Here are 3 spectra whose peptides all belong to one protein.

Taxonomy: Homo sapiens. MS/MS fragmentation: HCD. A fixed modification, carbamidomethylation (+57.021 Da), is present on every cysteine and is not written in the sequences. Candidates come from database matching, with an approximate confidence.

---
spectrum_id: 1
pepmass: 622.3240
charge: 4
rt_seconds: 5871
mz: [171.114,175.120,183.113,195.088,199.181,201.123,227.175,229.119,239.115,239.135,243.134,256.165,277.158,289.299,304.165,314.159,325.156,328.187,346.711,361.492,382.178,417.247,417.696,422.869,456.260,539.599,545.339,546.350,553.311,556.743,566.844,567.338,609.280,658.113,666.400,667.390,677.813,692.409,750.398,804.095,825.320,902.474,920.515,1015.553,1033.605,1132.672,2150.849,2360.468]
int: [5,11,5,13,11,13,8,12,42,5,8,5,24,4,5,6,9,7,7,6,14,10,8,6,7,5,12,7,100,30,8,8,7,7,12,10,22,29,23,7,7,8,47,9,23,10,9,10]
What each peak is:
| m/z | ion |
|---|---|
| 175.120 | y1 +R |
| 304.165 | y2 +E |
| 417.247 | y3 +I |
| 545.339 | y4 +K |
| 692.409 | y5 +F |
| 346.711 | y5^2+ |
| 920.515 | y7 +DI |
| 1033.605 | y8 +I |
| 1132.672 | y9 +V |
| 566.844 | y9^2+ |
| 239.115 | b2 +TH |
| 325.156 | b6^2+ |
| 382.178 | b7^2+ +N |
| 417.696 | b8^2+ +A |
| 556.743 | b10^2+ +YD |
| 677.813 | b12^2+ +LE |
| 201.123 | DL-28 internal |
| 229.119 | DL internal |
| 243.134 | LE internal |
| 328.187 | VID internal |
Best match: THATTHNAYDLEVIDIFKIER [99%]

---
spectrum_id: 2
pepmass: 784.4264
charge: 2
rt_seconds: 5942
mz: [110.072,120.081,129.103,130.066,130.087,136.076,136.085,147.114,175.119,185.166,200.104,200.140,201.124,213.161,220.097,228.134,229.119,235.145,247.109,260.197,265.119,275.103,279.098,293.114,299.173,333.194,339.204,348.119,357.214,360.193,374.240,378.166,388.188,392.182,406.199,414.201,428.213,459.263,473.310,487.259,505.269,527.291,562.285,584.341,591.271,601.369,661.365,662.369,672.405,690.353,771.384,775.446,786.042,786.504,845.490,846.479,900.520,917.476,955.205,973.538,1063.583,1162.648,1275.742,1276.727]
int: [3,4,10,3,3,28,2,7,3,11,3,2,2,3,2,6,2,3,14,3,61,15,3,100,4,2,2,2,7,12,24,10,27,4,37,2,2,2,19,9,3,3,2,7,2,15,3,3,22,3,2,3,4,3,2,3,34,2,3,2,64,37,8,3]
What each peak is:
| m/z | ion |
|---|---|
| 147.114 | y1 +K |
| 260.197 | y2 +L |
| 374.240 | y3 +N |
| 473.310 | y4 +V |
| 601.369 | y5 +Q |
| 672.405 | y6 +A |
| 900.520 | y8 +DI |
| 1063.583 | y9 +Y |
| 1162.648 | y10 +V |
| 1275.742 | y11 +I |
| 293.114 | b2 +EY |
| 406.199 | b3 +I |
| 505.269 | b4 +V |
| 129.103 | y1-18 |
| 130.087 | y1-17 |
| 357.214 | y3-17 |
| 584.341 | y5-17 |
| 275.103 | b2-18 |
| 388.188 | b3-18 |
| 487.259 | b4-18 |
| 265.119 | a2 |
| 185.166 | IV-28 internal |
| 200.104 | AQ internal |
| 200.140 | QV-28 internal |
| 201.124 | DI-28 internal |
| 213.161 | IV internal |
| 228.134 | QV internal |
| 229.119 | DI internal |
| 279.098 | YD internal |
| 299.173 | AQV internal |
| 378.166 | VYD internal |
| 392.182 | YDI internal |
| 428.213 | DIAQ internal |
| 136.076 | immonium Y |
Best match: EYIVYDIAQVNLK [99%]

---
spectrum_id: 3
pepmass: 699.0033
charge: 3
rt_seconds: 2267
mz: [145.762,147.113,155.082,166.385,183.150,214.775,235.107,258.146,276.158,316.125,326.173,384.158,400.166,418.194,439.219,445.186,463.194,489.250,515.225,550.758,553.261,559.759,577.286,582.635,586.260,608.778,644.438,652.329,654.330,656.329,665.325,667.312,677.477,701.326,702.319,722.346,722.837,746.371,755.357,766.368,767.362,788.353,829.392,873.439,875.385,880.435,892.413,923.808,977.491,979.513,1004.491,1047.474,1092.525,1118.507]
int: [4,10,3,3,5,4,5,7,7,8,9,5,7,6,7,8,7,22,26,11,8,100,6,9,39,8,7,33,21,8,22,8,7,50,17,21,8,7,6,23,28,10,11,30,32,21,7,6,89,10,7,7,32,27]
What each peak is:
| m/z | ion |
|---|---|
| 147.113 | y1 +K |
| 276.158 | y2 +E |
| 439.219 | y3 +Y |
| 553.261 | y4 +N |
| 652.329 | y5 +V |
| 767.362 | y6 +D |
| 880.435 | y7 +I |
| 977.491 | y8 +P |
| 489.250 | y8^2+ |
| 1092.525 | y9 +D |
| 654.330 | y11^2+ +SK |
| 755.357 | y13^2+ +DS |
| 701.326 | b7 |
| 788.353 | b8 +S |
| 875.385 | b9 +S |
| 1118.507 | b11 +KD |
| 559.759 | b11^2+ |
| 722.346 | b14^2+ +PID |
| 258.146 | y2-18 |
| 550.758 | b11-18^2+ |
| 326.173 | DPI internal |
| 418.194 | DSSK internal |
Best match: LRGGSDDSSKDPIDVNYEK [99%]

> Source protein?
Poly [ADP-ribose] polymerase 1 (PARP1, P09874).

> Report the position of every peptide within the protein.
LRGGSDDSSKDPIDVNYEK (778-796), THATTHNAYDLEVIDIFKIER (821-841), EYIVYDIAQVNLK (988-1000).

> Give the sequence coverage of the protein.
Together they cover 53 out of 1014 residues (5%).